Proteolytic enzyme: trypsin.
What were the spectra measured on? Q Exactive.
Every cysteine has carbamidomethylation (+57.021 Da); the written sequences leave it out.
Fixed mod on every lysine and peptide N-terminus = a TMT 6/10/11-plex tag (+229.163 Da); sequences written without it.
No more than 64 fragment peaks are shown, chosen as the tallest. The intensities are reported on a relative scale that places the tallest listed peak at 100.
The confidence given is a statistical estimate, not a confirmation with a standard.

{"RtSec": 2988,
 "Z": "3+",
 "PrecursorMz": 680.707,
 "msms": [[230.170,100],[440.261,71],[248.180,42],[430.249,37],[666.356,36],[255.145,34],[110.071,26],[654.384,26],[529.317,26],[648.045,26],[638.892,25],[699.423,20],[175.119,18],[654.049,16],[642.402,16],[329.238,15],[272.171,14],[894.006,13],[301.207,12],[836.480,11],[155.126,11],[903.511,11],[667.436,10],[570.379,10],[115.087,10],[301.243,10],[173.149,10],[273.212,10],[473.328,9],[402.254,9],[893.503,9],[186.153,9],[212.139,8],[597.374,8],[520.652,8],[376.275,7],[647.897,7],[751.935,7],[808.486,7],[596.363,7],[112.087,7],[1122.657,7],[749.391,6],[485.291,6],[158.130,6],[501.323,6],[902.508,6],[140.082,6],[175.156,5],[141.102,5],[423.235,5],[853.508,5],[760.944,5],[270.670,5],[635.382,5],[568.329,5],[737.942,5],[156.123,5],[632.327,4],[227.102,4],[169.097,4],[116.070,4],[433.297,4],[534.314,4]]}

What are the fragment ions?
230.17 is intact tag, 440.26 is y4, 430.25 is b2, 666.36 is y6, 255.15 is y2-NH3, 110.07 is H immonium, 529.32 is b3, 648.05 is p-H3PO4+++, 638.89 is b8-H3PO4++, 699.42 is b5, 175.12 is y1, 642.40 is b4, 272.17 is y2, 301.21 is b1, 836.48 is b6, 273.21 is a1, 402.25 is a2, 597.37 is b7++, 751.94 is b10-H3PO4++, 808.49 is a6, 112.09 is R-NH3 immonium, 749.39 is y7-H3PO4, 501.32 is a3, 141.10 is PA-CO internal, 423.24 is y4-NH3, 227.10 is PE internal, 169.10 is PA internal

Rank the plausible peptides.
AEVLGHKT[Phospho]PEPAPR
ID confidence: 99%

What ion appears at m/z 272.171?
The signal at m/z 272.171 corresponds to y2, namely the last 2 residues (PR), charge 1+.

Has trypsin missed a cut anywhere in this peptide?
Total missed: 1 (after K7).

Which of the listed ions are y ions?
y1, y2, y4 and y6.

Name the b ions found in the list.
b1, b2, b3, b4, b5, b6 and b7.